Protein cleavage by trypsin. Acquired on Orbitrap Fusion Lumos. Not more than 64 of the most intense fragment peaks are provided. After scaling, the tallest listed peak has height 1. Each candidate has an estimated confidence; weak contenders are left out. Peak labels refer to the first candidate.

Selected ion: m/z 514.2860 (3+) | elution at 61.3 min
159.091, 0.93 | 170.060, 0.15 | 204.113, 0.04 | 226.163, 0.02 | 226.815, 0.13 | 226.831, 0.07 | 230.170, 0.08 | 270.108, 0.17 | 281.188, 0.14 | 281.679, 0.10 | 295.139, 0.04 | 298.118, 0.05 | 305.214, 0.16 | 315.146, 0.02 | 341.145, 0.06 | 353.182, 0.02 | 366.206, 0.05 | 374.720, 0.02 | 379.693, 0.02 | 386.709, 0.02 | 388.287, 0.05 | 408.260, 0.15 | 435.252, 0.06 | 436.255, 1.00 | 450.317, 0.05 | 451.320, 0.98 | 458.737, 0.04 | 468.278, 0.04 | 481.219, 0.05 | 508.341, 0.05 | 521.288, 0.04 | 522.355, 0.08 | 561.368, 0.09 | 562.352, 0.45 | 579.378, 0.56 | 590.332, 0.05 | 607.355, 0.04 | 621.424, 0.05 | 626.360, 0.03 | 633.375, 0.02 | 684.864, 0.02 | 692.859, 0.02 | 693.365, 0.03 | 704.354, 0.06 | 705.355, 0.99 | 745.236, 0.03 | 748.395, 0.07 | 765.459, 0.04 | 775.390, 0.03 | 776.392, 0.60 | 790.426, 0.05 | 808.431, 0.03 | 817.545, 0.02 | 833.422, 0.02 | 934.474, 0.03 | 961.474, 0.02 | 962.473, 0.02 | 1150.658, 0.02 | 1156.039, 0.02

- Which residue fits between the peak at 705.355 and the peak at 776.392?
  For a gap of 71.037, the match is alanine (A), with residue mass 71.037.

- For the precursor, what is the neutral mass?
  From (m/z − 1.00728) × 3 we get 1539.836 Da.

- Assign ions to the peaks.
  451.32 is y1 +K[+304.2071], 226.16 is y1^2+, 579.38 is y2 +Q, 765.46 is y3 +W, 436.26 is b1 +[+304.2071]-M, 590.33 is b3 +PG, 705.36 is b4 +D, 776.39 is b5 +A, 962.47 is b6 +W, 561.37 is y2-H2O, 562.35 is y2-NH3, 281.68 is y2-NH3^2+, 374.72 is y3-NH3^2+, 408.26 is a1, 748.40 is a5, 934.47 is a6, 270.11 is int(PGD), 315.15 is int(WQ), 341.15 is int(PGDA), 159.09 is immonium W, 305.21 is tag ion

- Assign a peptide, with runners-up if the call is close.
    [+304.2071]-MPGDAWQK[+304.2071]	99%